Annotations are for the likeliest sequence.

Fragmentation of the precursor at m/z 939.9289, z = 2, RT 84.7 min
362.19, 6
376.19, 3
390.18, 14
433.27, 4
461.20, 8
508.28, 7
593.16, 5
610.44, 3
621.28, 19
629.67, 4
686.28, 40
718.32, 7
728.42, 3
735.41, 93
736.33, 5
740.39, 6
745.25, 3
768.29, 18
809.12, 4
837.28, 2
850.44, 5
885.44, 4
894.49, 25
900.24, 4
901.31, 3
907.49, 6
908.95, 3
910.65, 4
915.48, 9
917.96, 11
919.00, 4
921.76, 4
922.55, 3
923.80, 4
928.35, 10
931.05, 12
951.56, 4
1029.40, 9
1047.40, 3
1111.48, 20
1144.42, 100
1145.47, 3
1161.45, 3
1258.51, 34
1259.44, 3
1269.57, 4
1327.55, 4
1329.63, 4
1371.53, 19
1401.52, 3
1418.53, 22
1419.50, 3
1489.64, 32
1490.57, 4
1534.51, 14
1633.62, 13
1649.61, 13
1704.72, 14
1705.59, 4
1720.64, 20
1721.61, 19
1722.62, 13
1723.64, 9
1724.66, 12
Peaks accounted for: y4 = 508.28; y6 +NL = 735.41; y7 +D = 850.44; y8 +T = 951.56; y9 +C(cam) = 1111.48; y11 +C(cam)F = 1418.53; y12 +A = 1489.64; y12(2+) = 745.25; b1 +(tmt)-C(cam) = 390.18; b2 +A = 461.20; b4 +C(cam)F = 768.29; b5 +C(cam) = 928.35; b6 +T = 1029.40; b7 +D = 1144.42; b9 +NL = 1371.53; b10 +Y = 1534.51; b11 +V = 1633.62; b12 +A = 1704.72; y6-NH3 = 718.32; y11-NH3 = 1401.52; a1 = 362.19; a2 = 433.27; a3 = 593.16; a4 = 740.39; b3 or y5 = 621.28; y10 or b8 = 1258.51; parent-H2O(2+) = 931.05; y6 M+1 = 736.33; b7 M+1 = 1145.47; y11 M+1 = 1419.50; y12 M+1 = 1490.57; b12 M+1 = 1705.59
Leading candidate: (tmt)-C(cam)AC(cam)FC(cam)TDNLYVAR
Estimated confidence: high
Modifications: a TMT 6/10/11-plex tag on the N-terminus, carbamidomethylation on C1, carbamidomethylation on C3 and carbamidomethylation on C5 | Molecular formula: C76[13C]4H124N21[15N]O24S3 | Monoisotopic mass: 1877.8426 Da | Precursor error: +0.4 ppm | Intensity explained: 68% | Bonds covered: 10 of 12 | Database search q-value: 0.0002 | From protein: 2-oxoglutarate and iron-dependent oxygenase domain-containing protein 2 (OGFOD2, Q6N063) | Species: Homo sapiens | Precursor neutral mass: 1877.843 Da | Order not fixed by the main ion series: C3-F4, N8-L9

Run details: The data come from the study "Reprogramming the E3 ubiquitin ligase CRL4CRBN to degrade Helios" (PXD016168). organism=Homo sapiens. Sample details: run type: fraction series; strain: Jurkat; material: cells; health: T-cell acute lymphoblastic leukemia cell line; time: 4 hours; tmt channels: vehicle (DMSO) x3, ALV1 1 µM, ALV2 1 µM; fraction: 1. Enzyme: trypsin. Spectra from Orbitrap Fusion Lumos, fragmentation method CID. MS2 resolution: low (0.5 m/z tolerance).